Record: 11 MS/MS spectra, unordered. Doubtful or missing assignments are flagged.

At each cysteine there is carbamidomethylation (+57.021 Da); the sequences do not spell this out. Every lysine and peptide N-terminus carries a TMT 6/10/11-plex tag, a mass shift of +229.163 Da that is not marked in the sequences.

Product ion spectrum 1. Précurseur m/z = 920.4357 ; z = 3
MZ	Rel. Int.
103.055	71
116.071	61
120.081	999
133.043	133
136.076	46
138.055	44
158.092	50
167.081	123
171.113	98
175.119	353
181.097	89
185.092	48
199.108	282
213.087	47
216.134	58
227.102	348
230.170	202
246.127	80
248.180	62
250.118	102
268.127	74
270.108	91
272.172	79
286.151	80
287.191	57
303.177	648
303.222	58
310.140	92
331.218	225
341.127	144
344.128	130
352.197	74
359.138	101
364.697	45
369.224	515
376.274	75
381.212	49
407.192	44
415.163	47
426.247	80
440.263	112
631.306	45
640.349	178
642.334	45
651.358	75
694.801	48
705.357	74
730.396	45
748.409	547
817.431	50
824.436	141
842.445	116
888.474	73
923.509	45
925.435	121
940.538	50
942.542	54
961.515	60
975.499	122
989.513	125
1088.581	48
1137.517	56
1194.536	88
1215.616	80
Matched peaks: y(1) +R at 175.119 | y(2) +P at 272.172 | y(3) +P at 369.224 | y(4) +A at 440.263 | y(6) +PN at 651.358 | y(7) +P at 748.409 | b(1) +T at 331.218 | b(4) +PPD at 640.349 | b(6) +TT at 842.445 | b(7) +F at 989.513 | b(9) +PE at 1215.616 | y(1)-NH3 at 158.092 | y(3)-NH3 at 352.197 | y(8)-H3PO4 at 817.431 | y(9)-H3PO4 at 888.474 | y(10)-H3PO4 at 975.499 | y(11)-H3PO4 at 1088.581 | b(6)-H2O at 824.436 | a(1) at 303.222 | a(7) at 961.515 | internal PT-CO at 171.113 | internal PT-H2O at 181.097 | internal PD-CO at 185.092 | internal PT at 199.108 | internal PD at 213.087 | internal PE at 227.102 | internal PPD at 310.140 | internal PTC-H2O at 341.127 | internal PTC at 359.138 | imm. F at 120.081 | imm. C(cam) at 133.043 | intact tag at 230.170
Putative IDs:
  TPPDTTFPEPTCLSAS[+79.9663]PPNAPPR (very strong)

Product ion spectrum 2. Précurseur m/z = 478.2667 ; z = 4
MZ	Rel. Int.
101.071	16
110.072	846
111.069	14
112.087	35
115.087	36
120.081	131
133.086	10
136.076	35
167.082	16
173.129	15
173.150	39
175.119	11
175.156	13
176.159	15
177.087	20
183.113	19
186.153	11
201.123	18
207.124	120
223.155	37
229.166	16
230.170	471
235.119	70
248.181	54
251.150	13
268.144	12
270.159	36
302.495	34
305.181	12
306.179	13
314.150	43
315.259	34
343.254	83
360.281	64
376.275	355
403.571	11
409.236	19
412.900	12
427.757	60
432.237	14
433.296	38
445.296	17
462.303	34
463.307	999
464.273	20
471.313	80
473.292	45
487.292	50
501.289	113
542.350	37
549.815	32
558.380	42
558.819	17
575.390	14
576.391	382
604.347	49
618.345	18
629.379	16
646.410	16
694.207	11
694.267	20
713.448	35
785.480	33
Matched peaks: none made
Putative IDs: unassigned

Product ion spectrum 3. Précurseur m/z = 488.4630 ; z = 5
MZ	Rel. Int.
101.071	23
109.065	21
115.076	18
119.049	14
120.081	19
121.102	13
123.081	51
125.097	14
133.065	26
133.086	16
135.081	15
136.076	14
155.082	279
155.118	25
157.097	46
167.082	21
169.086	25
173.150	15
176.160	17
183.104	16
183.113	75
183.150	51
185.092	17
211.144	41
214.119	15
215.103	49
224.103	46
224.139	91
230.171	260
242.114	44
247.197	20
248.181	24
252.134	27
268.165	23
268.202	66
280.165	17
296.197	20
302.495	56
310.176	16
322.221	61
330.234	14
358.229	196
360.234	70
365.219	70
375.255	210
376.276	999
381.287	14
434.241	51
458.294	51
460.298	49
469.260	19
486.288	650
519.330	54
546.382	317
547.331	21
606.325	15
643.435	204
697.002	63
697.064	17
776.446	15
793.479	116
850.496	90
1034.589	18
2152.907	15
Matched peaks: none made
Putative IDs: no peptide assigned

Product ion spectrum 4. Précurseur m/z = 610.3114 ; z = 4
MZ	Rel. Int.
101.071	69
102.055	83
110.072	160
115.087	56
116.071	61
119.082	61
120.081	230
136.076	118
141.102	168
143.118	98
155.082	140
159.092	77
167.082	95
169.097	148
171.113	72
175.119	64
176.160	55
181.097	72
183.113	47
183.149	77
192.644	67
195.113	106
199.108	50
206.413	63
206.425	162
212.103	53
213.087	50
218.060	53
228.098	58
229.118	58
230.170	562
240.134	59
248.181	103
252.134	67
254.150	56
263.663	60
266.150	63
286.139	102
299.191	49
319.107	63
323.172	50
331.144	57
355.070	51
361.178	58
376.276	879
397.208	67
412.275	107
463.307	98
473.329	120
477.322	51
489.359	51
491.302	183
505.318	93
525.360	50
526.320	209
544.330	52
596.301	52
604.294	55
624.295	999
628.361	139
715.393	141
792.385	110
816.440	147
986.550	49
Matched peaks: y(1) +K at 376.276 | y(2) +D at 491.302 | y(3) +H at 628.361 | y(4) +S at 715.393 | y(5) +T at 816.440 | y(7) +GL at 986.550 | b(3) +S[+79.9663]LN at 624.295 | b(5) +PA at 792.385 | b(2)-H3PO4 at 412.275 | b(3)-H3PO4 at 526.320 | a(3) at 596.301 | internal PA-CO at 141.102 | internal GL-CO at 143.118 | internal PA at 169.097 | internal GL at 171.113 | internal NP at 212.103 | internal CG at 218.060 | internal LD at 229.118 | internal LDG at 286.139 | internal TCG at 319.107 | internal CGL at 331.144 | internal PALD at 397.208 | imm. H at 110.072 | intact tag at 230.170
Putative IDs:
  S[+79.9663]LNPALDGLTCGLTSHDK via the M+1 peak (very strong)

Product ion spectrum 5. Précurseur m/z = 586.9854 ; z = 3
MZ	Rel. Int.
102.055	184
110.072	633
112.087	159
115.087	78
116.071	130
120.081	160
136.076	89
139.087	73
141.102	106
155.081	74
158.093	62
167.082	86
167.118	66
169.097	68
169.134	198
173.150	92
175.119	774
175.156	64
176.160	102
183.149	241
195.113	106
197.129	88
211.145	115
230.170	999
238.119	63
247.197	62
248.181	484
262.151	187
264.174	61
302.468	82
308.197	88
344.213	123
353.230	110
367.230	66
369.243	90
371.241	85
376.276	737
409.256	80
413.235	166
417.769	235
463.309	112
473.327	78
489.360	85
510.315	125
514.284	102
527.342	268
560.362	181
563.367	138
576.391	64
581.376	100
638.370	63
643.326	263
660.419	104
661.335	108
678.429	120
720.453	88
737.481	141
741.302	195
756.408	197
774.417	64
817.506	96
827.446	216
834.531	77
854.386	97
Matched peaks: y(1) +R at 175.119 | y(4) +PVR at 527.342 | y(4)^2+ at 264.174 | y(6) +PL at 737.481 | y(6)^2+ at 369.243 | y(7) +P at 834.531 | y(7)^2+ at 417.769 | b(1) +N at 344.213 | b(4) +S[+79.9663]TE at 741.302 | b(5) +L at 854.386 | y(1)-NH3 at 158.093 | y(4)-NH3 at 510.315 | y(6)-NH3 at 720.453 | y(7)-NH3 at 817.506 | y(7)-NH3^2+ at 409.256 | b(2)-H3PO4 at 413.235 | b(3)-H3PO4 at 514.284 | b(4)-H3PO4 at 643.326 | b(5)-H3PO4 at 756.408 | b(6)-H3PO4 at 827.446 | internal PPL at 308.197 | internal PVR at 353.230 | internal PLPVR at 563.367 | internal PPLPVR at 660.419 | imm. E at 102.055 | imm. R-NH3 at 112.087 | intact tag at 230.170
Putative IDs:
  NS[+79.9663]TELAPPLPVRR (moderate)
  NST[+79.9663]ELAPPLPVRR (very weak)
These differ only in where the modification sits.

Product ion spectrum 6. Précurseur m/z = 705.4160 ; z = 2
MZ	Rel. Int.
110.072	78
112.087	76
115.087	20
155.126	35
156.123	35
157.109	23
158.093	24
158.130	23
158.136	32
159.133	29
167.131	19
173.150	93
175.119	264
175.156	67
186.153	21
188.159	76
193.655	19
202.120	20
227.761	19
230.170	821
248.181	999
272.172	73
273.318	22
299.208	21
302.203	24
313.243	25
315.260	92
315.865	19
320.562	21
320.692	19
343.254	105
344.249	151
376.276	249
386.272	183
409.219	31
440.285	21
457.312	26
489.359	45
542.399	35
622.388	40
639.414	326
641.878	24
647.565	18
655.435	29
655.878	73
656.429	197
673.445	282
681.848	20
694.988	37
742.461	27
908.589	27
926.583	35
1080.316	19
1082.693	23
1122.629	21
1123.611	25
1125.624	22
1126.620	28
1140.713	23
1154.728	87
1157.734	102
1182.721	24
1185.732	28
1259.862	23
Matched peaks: y(1) +K at 376.276 | y(2) +I at 489.359 | y(4) +PS at 673.445 | b(1) +R at 386.272 | b(2) +A at 457.312 | y(4)-H2O at 655.435 | y(5)-H3PO4 at 742.461 | y(7)-H3PO4 at 926.583 | b(2)-NH3 at 440.285 | b(4)-H3PO4 at 639.414 | a(3) at 542.399 | p-H3PO4^2+ at 656.429 | imm. R-NH3 at 112.087 | intact tag at 230.170
Putative IDs:
  RAIS[+79.9663]PSIK (very strong)

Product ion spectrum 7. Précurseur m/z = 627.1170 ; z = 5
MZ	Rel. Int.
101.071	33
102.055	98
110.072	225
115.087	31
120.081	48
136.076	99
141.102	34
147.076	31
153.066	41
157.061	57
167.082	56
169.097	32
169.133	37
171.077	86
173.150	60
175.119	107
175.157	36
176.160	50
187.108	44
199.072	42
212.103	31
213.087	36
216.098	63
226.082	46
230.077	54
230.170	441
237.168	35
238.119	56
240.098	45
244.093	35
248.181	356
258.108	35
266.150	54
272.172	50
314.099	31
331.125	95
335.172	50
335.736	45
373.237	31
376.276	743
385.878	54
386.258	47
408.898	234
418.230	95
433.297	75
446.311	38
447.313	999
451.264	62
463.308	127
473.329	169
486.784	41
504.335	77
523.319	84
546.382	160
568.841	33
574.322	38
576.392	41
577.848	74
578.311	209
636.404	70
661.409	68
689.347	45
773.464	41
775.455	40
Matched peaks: none made
Putative IDs: no confident match

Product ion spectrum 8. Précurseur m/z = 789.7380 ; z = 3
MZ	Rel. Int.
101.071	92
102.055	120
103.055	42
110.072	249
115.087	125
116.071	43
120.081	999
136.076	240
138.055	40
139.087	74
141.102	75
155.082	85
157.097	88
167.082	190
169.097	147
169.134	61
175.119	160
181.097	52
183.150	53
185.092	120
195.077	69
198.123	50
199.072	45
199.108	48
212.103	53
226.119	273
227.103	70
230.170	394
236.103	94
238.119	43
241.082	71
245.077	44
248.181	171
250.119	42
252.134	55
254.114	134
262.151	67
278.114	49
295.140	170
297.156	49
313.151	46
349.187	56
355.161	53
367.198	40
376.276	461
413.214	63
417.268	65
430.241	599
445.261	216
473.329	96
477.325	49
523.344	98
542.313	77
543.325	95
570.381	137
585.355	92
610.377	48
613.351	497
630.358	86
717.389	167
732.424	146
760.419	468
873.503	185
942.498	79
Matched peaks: none made
Putative IDs: no confident match

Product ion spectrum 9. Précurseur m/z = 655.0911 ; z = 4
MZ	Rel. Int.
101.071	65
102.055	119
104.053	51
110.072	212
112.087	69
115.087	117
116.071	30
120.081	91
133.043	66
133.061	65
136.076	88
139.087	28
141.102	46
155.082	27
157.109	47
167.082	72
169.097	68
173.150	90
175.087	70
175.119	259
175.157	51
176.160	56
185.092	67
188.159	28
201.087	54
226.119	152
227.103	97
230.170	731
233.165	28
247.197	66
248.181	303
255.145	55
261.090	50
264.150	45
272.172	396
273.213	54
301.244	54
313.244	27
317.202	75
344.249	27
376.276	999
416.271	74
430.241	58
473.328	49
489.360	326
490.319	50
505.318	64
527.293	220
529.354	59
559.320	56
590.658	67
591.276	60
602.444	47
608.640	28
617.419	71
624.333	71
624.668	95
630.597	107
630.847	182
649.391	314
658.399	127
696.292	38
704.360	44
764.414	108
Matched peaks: none made
Putative IDs: unknown

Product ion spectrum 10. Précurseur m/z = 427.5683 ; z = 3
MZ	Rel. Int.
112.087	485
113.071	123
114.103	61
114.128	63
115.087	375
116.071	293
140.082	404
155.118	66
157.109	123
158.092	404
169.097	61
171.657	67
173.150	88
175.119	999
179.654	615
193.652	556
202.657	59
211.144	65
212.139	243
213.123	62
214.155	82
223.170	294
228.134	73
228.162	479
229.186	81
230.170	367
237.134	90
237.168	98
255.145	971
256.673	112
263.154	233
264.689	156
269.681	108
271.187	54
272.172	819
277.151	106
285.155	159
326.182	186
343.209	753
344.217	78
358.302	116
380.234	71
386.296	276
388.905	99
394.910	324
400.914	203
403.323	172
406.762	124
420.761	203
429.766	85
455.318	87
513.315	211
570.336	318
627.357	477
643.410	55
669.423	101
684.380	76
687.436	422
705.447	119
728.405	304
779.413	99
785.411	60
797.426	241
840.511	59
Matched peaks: y(1) +R at 175.119 | y(2) +P at 272.172 | y(3) +A at 343.209 | y(1)-H2O at 157.109 | y(1)-NH3 at 158.092 | y(2)-NH3 at 255.145 | y(3)-NH3 at 326.182 | p-H3PO4^3+ at 394.910 | imm. R-NH3 at 112.087 | intact tag at 230.170 | y(3) M+1 at 344.217
Putative IDs:
  RS[+79.9663]TQRAPR (moderate)
  RST[+79.9663]QRAPR (very weak)
These differ only in where the modification sits.

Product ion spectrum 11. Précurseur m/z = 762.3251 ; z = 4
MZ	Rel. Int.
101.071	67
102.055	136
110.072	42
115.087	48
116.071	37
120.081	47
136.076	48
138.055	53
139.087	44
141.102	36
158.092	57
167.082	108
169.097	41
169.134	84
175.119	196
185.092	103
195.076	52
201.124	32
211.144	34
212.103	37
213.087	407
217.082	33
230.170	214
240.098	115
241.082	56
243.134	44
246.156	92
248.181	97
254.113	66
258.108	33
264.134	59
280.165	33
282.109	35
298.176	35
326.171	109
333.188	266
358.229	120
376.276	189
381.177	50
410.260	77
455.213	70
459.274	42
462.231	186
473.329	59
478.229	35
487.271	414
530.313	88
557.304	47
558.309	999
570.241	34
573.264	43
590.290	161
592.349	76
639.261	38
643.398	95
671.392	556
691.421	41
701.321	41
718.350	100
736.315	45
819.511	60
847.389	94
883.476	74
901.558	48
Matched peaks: none made
Putative IDs: unidentified

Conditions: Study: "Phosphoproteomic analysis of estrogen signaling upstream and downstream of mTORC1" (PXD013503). Source species: Homo sapiens. Instrument for these spectra: Q Exactive.